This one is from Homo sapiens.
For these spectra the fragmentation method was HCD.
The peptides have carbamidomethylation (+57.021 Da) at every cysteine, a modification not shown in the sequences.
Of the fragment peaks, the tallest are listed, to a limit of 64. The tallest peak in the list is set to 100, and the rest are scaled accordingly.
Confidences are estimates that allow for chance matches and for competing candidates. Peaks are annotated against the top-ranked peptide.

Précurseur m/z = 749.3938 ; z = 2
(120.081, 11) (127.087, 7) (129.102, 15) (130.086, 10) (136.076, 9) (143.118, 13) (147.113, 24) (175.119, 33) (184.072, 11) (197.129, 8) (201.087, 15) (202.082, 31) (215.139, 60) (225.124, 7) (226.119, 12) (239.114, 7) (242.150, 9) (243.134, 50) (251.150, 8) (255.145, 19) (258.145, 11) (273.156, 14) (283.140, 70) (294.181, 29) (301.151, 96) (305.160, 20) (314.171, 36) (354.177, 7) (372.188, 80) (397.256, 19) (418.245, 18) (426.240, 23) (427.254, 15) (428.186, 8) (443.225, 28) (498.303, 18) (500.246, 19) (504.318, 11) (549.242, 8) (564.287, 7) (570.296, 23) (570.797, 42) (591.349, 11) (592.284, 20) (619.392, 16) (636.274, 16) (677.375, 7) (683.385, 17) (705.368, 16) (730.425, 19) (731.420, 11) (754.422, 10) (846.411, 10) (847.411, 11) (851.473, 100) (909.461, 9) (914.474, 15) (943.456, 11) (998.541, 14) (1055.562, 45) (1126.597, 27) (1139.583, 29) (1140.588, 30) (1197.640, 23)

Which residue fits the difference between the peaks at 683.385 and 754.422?
The spacing comes out at 71.037. That corresponds to alanine (A), residue mass 71.037.

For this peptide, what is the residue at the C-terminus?
K (lysine).

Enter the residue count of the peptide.
15 residues.

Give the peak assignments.
* 147.113 = y1 +K
* 397.256 = y3 +HL
* 498.303 = y4 +T
* 683.385 = y6 +GQ
* 754.422 = y7 +A
* 851.473 = y8 +P
* 426.240 = y8++
* 998.541 = y9 +F
* 1055.562 = y10 +G
* 1126.597 = y11 +A
* 1197.640 = y12 +A
* 202.082 = b2 +[Carbamyl]-AS
* 301.151 = b3 +V
* 372.188 = b4 +A
* 443.225 = b5 +A
* 500.246 = b6 +G
* 129.102 = y1-H2O
* 130.086 = y1-NH3
* 184.072 = b2-H2O
* 283.140 = b3-H2O
* 354.177 = b4-H2O
* 273.156 = a3
* 226.119 = internal-PAG
* 239.114 = internal-TH
* 242.150 = internal-VAA
* 251.150 = internal-HL
* 258.145 = internal-SVA
* 592.284 = internal-PAGQTH
* 120.081 = F immonium

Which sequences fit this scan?
  [Carbamyl]-ASVAAGFPAGQTHLK (confident)